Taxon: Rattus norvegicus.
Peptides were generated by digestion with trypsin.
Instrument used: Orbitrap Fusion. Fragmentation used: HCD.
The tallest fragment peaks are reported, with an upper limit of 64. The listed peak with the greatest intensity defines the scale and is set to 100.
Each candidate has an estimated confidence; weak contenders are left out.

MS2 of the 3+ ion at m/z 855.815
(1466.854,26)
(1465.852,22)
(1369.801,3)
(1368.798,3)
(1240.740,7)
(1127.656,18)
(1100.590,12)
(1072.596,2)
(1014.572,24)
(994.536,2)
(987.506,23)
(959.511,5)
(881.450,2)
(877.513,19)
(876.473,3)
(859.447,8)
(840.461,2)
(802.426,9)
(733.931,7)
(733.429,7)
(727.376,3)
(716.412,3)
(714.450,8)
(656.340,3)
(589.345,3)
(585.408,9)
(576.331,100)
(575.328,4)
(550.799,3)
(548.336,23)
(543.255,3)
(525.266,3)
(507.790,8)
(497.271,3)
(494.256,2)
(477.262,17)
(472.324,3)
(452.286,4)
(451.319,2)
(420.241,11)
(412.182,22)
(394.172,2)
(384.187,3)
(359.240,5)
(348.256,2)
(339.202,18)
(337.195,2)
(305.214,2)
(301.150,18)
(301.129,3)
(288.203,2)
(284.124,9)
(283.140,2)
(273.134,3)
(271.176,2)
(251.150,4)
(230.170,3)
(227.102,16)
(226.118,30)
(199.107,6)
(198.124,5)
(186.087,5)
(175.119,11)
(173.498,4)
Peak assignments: y1 +R (175.119), y2 +I (288.203), y3 +A (359.240), y4 +L (472.324), y5 +L (585.408), y6 +E (714.450), y7 +Y (877.513), y8 +H (1014.572), y8++ (507.790), y9 +L (1127.656), y10 +I (1240.740), y11 +Q (1368.798), y12 +P (1465.852), y12++ (733.429), b1 +(tmtpro)-D (420.241), b2 +G (477.262), b3 +V (576.331), b5 +PE (802.426), b6 +G (859.447), b7 +Q (987.506), b8 +L (1100.590), y2-NH3 (271.176), a3 (548.336), a7 (959.511), a8 (1072.596), internal-GQ (186.087), internal-PQ-CO (198.124), internal-PE-CO (199.107), internal-PQ (226.118), internal-PE (227.102), internal-LH (251.150), internal-HY-CO (273.134), internal-PEG (284.124), internal-HY (301.129), internal-QLP (339.202), internal-PEGQ (412.182), internal-LPQI (452.286), internal-PEGQL (525.266), internal-LHYE (543.255), internal-PQILH (589.345), tag ion (305.214), y12++ iso1 (733.931), y11 iso1 (1369.801), y12 iso1 (1466.854)
Putative IDs: {"(tmtpro)-DGVPEGQLPQILHYELLAIR": "99%"}
Modifications: a TMTpro tag on the N-terminus | Formula: C111[13C]7H190N28[15N]2O33 | Calculated mass: 2564.4287 Da | Intensity explained: 89% | Bonds covered: 18 of 19 | Protein: Protein argonaute-1 (Ago1, A0A8I5Y871)